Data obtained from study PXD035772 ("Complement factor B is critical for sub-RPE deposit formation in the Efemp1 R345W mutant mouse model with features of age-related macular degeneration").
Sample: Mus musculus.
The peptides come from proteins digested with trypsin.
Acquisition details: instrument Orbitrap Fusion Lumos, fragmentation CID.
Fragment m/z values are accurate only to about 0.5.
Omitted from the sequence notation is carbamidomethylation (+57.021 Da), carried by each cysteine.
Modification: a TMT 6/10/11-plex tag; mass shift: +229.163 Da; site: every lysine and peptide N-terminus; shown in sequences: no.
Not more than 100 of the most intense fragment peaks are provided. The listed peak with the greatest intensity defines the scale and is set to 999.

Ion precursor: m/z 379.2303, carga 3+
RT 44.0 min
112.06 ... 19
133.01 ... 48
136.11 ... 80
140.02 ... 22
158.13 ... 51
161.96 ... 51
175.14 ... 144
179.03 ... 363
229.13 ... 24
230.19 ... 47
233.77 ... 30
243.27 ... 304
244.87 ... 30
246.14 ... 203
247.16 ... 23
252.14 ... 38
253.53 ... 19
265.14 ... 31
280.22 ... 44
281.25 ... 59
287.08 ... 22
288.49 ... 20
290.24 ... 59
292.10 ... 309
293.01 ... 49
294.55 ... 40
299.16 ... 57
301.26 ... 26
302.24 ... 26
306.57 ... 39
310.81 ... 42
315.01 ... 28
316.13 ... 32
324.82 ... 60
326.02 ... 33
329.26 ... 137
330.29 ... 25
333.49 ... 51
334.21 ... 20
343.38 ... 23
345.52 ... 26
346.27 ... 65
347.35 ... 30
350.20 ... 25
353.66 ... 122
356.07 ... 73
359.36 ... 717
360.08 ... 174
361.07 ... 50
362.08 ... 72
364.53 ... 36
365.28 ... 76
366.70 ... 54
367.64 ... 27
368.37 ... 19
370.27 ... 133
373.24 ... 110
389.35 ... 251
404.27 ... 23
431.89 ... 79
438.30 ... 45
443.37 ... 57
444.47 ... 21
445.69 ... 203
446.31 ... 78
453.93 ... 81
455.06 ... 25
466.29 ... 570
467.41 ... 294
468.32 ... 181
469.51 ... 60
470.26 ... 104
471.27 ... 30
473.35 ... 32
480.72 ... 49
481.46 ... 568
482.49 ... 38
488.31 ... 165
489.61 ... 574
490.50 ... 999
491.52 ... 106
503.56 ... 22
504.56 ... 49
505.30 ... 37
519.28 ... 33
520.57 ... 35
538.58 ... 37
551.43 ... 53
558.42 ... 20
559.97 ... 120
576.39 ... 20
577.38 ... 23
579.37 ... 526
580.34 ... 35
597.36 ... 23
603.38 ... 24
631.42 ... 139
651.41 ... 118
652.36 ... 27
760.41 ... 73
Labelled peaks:
175.14 → y(1)
246.14 → y(2)
359.36 → y(3)
488.31 → y(4)
651.41 → y(5)
329.26 → b(1)
243.27 → b(2)^2
389.35 → b(4)^2
445.69 → b(5)^2
481.46 → b(6)^2
470.26 → y(4)-18
631.42 → b(3)-17
301.26 → a(1)
373.24 → precursor-18^3
136.11 → immonium Y
652.36 → y(5) 13C
Proposed peptides: {"VRYELAR": "98%"}
PTMs: only the fixed ones; Precursor error: -1.9 ppm; Backbone bonds with an ion: 6 of 6; Precursor neutral mass: 1134.669 Da; Order not fixed by the main ion series: none